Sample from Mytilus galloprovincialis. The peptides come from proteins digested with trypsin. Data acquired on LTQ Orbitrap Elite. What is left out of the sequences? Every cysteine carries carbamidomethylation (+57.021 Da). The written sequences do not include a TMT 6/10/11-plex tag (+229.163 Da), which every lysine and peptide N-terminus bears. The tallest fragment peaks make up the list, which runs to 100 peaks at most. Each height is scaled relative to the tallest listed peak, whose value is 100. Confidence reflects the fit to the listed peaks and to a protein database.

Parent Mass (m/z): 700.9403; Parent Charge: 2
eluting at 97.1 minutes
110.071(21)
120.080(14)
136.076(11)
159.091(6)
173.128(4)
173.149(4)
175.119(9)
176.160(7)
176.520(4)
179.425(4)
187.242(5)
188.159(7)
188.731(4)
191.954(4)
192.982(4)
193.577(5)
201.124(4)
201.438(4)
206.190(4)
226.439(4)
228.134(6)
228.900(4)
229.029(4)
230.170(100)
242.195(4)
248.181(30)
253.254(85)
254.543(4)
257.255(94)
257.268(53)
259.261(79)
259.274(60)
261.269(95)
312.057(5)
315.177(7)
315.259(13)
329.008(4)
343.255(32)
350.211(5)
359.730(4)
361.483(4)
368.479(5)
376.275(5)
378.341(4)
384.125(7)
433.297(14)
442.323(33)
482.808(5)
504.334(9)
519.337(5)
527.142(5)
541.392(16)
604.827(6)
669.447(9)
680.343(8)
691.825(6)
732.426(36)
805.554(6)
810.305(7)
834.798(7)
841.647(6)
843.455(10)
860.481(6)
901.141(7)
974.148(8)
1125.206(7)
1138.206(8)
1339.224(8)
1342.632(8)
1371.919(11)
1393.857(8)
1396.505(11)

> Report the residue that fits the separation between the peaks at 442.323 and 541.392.
They sit 99.069 apart, and that matches valine (V) (residue mass 99.068).

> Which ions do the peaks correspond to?
- y1, 376.275
- y2, 433.297
- y3, 504.334
- y5, 732.426
- y6, 860.481
- b1, 343.255
- b2, 442.323
- b3, 541.392
- b4, 669.447
- y6-NH3, 843.455
- a1, 315.259
- intact tag, 230.170

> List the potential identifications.
LVVQPMAGK (secure)

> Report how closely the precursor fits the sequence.
Against the calculated m/z of 700.9386, the error is +2.4 ppm.